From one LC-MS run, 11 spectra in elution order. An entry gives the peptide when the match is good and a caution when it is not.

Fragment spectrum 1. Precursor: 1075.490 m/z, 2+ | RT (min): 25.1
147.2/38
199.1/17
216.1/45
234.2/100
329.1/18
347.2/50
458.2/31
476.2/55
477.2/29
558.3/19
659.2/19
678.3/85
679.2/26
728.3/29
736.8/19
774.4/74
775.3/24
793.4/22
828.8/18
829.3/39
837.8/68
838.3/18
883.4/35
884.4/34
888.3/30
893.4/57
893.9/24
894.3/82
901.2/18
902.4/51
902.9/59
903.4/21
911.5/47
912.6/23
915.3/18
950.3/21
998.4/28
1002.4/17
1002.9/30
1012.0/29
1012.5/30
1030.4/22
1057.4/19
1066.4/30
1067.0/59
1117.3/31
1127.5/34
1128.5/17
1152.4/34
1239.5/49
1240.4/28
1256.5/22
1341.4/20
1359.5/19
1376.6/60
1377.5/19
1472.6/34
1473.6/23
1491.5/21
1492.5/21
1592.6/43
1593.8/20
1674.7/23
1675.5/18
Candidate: KTSQLTDHSEETN[Deamidated]SDELSK
Assignment confidence: 0.99
Fragment matches:
ion	m/z
y2	234.2
y6	678.3
y8	894.3
b7	774.4
y12	1376.6
b8-H2O or b16-H2O^2+	893.4
y4	476.2
b16^2+	902.4
y3	347.2
y11	1239.5
b8	911.5
y2-H2O	216.1
y14	1592.6
y1	147.2
b13	1472.6
y10	1152.4
b10	1127.5
y4-H2O	458.2
precursor-H2O^2+	1066.4
y11 M+1	1240.4
b9	998.4
y6 M+1	679.2
b15	1674.7
b8 M+1	912.6
b11	1256.5
y7	793.4
y13	1491.5
y13 M+1	1492.5
b6	659.2
b13^2+	736.8
y12 M+1	1377.5
b5	558.3
y12-NH3	1359.5
y3-H2O	329.1
b10 M+1	1128.5
b18^2+ or y18-H2O^2+	1002.4

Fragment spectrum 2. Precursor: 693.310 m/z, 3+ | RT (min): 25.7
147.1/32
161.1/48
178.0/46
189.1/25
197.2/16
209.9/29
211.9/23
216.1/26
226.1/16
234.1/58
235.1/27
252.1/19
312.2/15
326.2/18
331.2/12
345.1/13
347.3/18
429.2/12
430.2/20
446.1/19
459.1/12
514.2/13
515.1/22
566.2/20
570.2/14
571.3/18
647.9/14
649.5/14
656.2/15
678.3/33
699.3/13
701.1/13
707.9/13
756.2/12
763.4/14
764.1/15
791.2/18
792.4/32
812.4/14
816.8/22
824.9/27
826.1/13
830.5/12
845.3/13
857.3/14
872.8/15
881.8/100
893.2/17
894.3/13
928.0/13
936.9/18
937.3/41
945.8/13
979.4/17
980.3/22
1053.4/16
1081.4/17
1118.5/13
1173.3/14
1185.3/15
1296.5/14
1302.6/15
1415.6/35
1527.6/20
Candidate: TSQLTDH[Carbamidomethyl]SEETNSDELSK
Assignment confidence: 0.40
Other candidates: TSQLTDHSE[Carbamidomethyl]ETNSDELSK (confidence 0.10); TSQLTDHSEE[Carbamidomethyl]TNSDELSK (confidence 0.10); TSQLTD[Carbamidomethyl]HSEETNSDELSK (confidence 0.10); something unlisted (confidence 0.30)
Fragment matches, taking the likeliest candidate:
ion	m/z
y15^2+	881.8
y2	234.1
a2	161.1
y12-NH3	1415.6
y6	678.3
y1	147.1
y7	792.4
y14^2+	824.9
y2-H2O	216.1
b2	189.1
b4	430.2
y3	347.3
b15-H2O^2+	857.3
a7	812.4
y16^2+	945.8
b12^2+	701.1
y12-H2O^2+	707.9
b5-NH3	514.2

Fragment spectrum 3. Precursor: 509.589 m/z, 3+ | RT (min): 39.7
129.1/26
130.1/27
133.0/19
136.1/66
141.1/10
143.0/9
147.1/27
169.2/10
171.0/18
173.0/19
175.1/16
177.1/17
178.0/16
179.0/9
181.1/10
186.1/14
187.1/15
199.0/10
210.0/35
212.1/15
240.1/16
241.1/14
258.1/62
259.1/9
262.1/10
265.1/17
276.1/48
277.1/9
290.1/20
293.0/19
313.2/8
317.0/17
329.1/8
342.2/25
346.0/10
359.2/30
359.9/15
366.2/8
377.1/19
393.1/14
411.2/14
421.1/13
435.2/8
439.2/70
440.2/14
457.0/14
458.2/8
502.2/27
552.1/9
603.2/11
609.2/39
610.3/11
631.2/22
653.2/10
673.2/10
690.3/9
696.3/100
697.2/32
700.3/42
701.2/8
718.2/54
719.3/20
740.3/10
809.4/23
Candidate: [Carbamidomethyl]-KGVC[Carbamidomethyl]ESISGIYEK
Assignment confidence: 0.70
Other candidates: something unlisted (confidence 0.30)
Fragment matches:
ion	m/z
y6	696.3
y3	439.2
Imm-Y	136.1
y2-H2O	258.1
b6	718.2
y2	276.1
y5	609.2
y6 M+1	697.2
b4	502.2
y1	147.1
y1-H2O	129.1
b3	342.2
y7	809.4
b5	631.2
b6 M+1	719.3
b6^2+	359.9
b1	186.1
y3 M+1	440.2
y3-H2O	421.1
a5	603.2
y5 M+1	610.3

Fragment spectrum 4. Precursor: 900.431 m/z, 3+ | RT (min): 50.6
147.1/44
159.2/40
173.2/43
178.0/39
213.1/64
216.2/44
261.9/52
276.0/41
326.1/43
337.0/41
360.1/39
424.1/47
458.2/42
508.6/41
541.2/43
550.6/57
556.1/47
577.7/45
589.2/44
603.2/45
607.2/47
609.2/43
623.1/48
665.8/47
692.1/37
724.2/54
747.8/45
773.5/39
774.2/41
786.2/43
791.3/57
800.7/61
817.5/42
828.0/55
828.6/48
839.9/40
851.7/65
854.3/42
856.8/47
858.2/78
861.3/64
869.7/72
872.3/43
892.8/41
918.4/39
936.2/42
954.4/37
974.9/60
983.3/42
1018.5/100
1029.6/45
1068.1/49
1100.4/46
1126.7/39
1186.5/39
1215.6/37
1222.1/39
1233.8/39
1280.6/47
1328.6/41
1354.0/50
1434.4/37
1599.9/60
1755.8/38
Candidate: LSQEFHSLEDK[Carbamidomethyl]LDLDHKSEEDK
Assignment confidence: 0.25
Other candidates: LSQEFH[Carbamidomethyl]SLEDKLDLDHKSEEDK (confidence 0.25); LSQEFHSLE[Carbamidomethyl]DKLDLDHKSEEDK (confidence 0.10); LSQEFHSLED[Carbamidomethyl]KLDLDHKSEEDK (confidence 0.05); something unlisted (confidence 0.35)
Fragment matches, taking the likeliest candidate:
ion	m/z
b13^2+	800.7
b13	1599.9
y19^3+ or b13-H2O^2+	791.3
y2	261.9
y5	607.2
b14^2+	856.8
y9	1100.4
y1	147.1
y7	872.3
b4	458.2
b16^2+	983.3
y15^2+	936.2
y11	1328.6
b10 or y19^2+	1186.5
y10	1215.6

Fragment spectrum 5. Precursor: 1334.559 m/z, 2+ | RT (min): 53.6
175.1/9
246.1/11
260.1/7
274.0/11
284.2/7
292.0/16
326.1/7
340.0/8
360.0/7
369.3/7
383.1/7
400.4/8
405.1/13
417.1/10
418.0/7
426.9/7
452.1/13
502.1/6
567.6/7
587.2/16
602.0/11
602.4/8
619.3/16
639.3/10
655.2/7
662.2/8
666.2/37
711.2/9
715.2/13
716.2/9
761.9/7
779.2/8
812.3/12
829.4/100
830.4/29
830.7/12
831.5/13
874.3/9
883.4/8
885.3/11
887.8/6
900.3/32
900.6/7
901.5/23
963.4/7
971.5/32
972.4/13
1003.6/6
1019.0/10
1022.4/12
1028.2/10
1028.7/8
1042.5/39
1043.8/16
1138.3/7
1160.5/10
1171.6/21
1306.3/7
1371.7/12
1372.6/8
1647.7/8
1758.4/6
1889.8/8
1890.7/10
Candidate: [Carbamidomethyl]-M[Oxidation]SC[Carbamidomethyl]VDINEC[Carbamidomethyl]DEAEAAAPLC[Carbamidomethyl]VNAR
Assignment confidence: 0.75
Other candidates: something unlisted (confidence 0.25)
Fragment matches:
ion	m/z
y7	829.4
y10	1042.5
b5	666.2
y8	900.3
y9	971.5
y7 M+1	830.4
y11	1171.6
b2	292.0
y5	619.3
b3	452.1
y9 M+1	972.4
y7-NH3	812.3
y13	1371.7
b8	1022.4
y2	246.1
b2-H2O	274.0
y17 M+1	1890.7
y1	175.1
y8-NH3	883.4
y17	1889.8
y13 M+1	1372.6
b6	779.2
y5-NH3	602.4
y3	360.0

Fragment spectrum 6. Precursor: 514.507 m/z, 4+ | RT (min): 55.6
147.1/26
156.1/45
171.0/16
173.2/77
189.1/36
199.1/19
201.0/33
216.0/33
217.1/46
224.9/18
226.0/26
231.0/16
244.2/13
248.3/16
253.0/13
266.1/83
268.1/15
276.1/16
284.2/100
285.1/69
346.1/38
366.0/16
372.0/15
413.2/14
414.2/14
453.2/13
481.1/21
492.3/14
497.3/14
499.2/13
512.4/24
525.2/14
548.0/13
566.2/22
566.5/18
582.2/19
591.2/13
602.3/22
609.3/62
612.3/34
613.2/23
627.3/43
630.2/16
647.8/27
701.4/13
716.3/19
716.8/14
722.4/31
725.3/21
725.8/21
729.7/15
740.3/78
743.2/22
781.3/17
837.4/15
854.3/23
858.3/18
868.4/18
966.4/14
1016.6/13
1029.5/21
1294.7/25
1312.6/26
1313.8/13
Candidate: LSQ[Deamidated]EFHSLEDKLDLDHK
Assignment confidence: 0.90
Fragment matches:
ion	m/z
y2	284.2
y2-H2O	266.1
y6	740.3
a2	173.2
y5	627.3
b2	201.0
y11	1312.6
y1	147.1
y4	512.4
b6	743.2
y12^2+	725.8
y7	868.4
y8^2+	492.3
y11 M+1	1313.8

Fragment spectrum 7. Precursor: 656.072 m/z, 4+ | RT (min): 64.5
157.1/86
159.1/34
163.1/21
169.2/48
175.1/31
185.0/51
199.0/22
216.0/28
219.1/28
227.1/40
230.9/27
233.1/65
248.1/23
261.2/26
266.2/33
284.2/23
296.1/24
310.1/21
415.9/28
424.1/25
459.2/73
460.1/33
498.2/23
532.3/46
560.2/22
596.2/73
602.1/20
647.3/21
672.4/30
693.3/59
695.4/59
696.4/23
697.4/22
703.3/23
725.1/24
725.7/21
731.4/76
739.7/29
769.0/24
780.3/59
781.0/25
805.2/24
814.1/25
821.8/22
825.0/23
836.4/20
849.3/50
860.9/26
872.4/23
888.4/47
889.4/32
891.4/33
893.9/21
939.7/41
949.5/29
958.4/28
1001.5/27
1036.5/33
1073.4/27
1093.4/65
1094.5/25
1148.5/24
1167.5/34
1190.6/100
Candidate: SPVFLYEDH[Carbamidomethyl]TGKPGPEDYPLFR
Assignment confidence: 0.45
Other candidates: SPVFLYED[Carbamidomethyl]HTGKPGPEDYPLFR (confidence 0.10); SPVFLYEDHTGK[Carbamidomethyl]PGPEDYPLFR (confidence 0.10); SPVFLYE[Carbamidomethyl]DHTGKPGPEDYPLFR (confidence 0.10); something unlisted (confidence 0.25)
Fragment matches, taking the likeliest candidate:
ion	m/z
y10	1190.6
a2 or y1-H2O	157.1
y18^3+	731.4
y12^3+	459.2
y9	1093.4
y19^3+	780.3
y5	695.4
b2	185.0
y4	532.3
b3-H2O	266.2
y8	1036.5
y1	175.1
y16^2+	958.4
y9 M+1	1094.5
y5 M+1	696.4
b3	284.2
y15^2+	893.9
b7 or y14^2+	836.4

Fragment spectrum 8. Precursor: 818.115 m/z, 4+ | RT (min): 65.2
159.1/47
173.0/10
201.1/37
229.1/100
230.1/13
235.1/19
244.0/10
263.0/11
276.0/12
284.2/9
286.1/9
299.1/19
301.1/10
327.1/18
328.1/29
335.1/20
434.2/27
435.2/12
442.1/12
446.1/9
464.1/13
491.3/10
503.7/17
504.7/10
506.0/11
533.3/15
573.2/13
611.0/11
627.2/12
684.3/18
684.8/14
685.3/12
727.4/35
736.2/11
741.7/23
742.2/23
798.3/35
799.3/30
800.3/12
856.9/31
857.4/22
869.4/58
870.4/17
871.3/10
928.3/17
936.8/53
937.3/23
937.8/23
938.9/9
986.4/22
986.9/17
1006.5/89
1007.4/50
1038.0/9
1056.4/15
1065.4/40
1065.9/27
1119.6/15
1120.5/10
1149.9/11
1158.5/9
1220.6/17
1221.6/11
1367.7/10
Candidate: VEVYYDGQWGTVC[Carbamidomethyl]DDDFTIHAAH[Carbamidomethyl]VVC[Carbamidomethyl]R
Assignment confidence: 0.75
Other candidates: something unlisted (confidence 0.25)
Fragment matches:
ion	m/z
b2	229.1
y8	1006.5
y7	869.4
y15^2+	936.8
y8 M+1	1007.4
Imm-W	159.1
y18^2+	1065.4
a2	201.1
y5	727.4
y6	798.3
y14^2+	856.9
b3	328.1
y3	434.2
y16^2+	986.4
y2	335.1
y11^2+	684.3
y8^2+	503.7
y7 M+1	870.4
y10	1220.6
y18-H2O^2+	1056.4
y4	533.3
y9	1119.6
y10 M+1	1221.6
y10^2+	611.0
b4	491.3
y9 M+1	1120.5
y11	1367.7
y19^2+	1158.5

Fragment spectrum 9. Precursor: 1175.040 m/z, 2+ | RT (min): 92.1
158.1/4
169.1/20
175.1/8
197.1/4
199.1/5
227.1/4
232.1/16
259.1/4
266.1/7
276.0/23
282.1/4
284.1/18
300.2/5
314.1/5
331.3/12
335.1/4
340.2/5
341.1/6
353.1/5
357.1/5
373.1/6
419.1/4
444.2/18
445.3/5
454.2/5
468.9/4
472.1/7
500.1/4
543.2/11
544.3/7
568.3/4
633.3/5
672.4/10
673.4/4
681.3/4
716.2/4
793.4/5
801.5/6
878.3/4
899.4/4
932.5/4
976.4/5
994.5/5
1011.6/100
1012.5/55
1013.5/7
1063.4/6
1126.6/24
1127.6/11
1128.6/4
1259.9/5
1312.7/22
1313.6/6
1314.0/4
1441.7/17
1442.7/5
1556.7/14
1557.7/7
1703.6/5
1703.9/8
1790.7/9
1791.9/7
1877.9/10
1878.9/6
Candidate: DC[Carbamidomethyl]PVSSFN[Deamidated]EWDPLEEVIVGR
Assignment confidence: 0.95
Fragment matches:
ion	m/z
y9	1011.6
y9 M+1	1012.5
y10	1126.6
b2	276.0
y11	1312.7
a4 or y4	444.2
y12	1441.7
y2	232.1
y13	1556.7
y3	331.3
y10 M+1	1127.6
y5	543.2
y6	672.4
y16	1877.9
y15	1790.7
y1	175.1
y14	1703.9
b4	472.1
y13 M+1	1557.7
y15 M+1	1791.9
y11 M+1	1313.6
b3	373.1
y16 M+1	1878.9
y7	801.5
b7	793.4
y9-NH3	994.5
b4-H2O	454.2
y3-NH3	314.1
y12 M+1	1442.7
y1-NH3	158.1
b2-NH3	259.1
y6 M+1	673.4

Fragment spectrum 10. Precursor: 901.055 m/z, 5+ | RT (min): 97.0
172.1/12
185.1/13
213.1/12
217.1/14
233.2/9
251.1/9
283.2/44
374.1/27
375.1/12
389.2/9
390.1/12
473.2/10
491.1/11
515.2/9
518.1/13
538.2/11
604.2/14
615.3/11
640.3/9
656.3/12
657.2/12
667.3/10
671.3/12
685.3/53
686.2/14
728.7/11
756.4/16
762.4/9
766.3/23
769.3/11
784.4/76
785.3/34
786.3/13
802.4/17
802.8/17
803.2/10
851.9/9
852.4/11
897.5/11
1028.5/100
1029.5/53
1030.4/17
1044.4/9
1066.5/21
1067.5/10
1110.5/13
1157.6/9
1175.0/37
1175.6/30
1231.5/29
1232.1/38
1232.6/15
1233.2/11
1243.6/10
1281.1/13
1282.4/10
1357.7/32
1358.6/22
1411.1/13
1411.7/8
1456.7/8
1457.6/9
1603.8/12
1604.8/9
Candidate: LHTDAFVPGQPFELQFLVLEN[Ammonia-loss]EYQVFVNSKPIC[Carbamidomethyl]QFAHR
Assignment confidence: 0.20
Other candidates: LHTDAFVPGQPFELQFLVLENEYQ[Ammonia-loss]VFVNSKPIC[Carbamidomethyl]QFAHR (confidence 0.15); something unlisted (confidence 0.65)
Fragment matches, taking the likeliest candidate:
ion	m/z
y8	1028.5
b7	784.4
y8 M+1	1029.5
b6	685.3
y19^2+	1175.0
b7 M+1	785.3
y11	1357.7
y20^2+	1231.5
b7-H2O	766.3
y11 M+1	1358.6
b10	1066.5
y13^2+	802.4
a7	756.4
b6 M+1	686.2
y23^2+	1411.1
y21^2+	1281.1
y13	1603.8
b5	538.2
precursor-H2O^5+	897.5
b10 M+1	1067.5
b6-H2O	667.3
y10	1243.6
y5-H2O	640.3
y13 M+1	1604.8
b2	251.1
y14^2+	851.9
b2-H2O	233.2
y12	1456.7

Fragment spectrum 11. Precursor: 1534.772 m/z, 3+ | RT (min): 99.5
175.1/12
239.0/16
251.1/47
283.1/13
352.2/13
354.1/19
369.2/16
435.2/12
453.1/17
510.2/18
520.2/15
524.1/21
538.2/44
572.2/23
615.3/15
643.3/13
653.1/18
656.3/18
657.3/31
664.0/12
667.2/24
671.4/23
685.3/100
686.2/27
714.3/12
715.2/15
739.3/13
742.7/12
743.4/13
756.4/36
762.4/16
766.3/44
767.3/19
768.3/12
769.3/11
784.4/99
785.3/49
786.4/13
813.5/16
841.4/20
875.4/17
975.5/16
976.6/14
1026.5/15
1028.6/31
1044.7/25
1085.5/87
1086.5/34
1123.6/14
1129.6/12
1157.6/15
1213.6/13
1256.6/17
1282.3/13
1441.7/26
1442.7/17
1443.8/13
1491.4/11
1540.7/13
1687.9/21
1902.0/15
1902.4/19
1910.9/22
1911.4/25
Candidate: LHTDAFVPGQPFELQFLVLENEYQVFVNNKPIC[Carbamidomethyl]QFAH[Carbamidomethyl]R
Assignment confidence: 0.40
Other candidates: something unlisted (confidence 0.60)
Fragment matches:
ion	m/z
b6	685.3
b7	784.4
y8	1085.5
b7 M+1	785.3
b2	251.1
b7-H2O	766.3
b5	538.2
a7	756.4
y8 M+1	1086.5
a6	657.3
b6 M+1	686.2
y11	1441.7
b6-H2O	667.2
y13	1687.9
b7-H2O M+1	767.3
a5	510.2
b12^2+	656.3
y6	875.4
y11 M+1	1442.7
y2	369.2
b5-H2O	520.2
y5	715.2
y12	1540.7
y9	1213.6
y20^2+	1282.3
b3	352.2
y1	175.1

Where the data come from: Protease: trypsin. Fragmentation was carried out by HCD. Fragment tolerance: 0.5 m/z.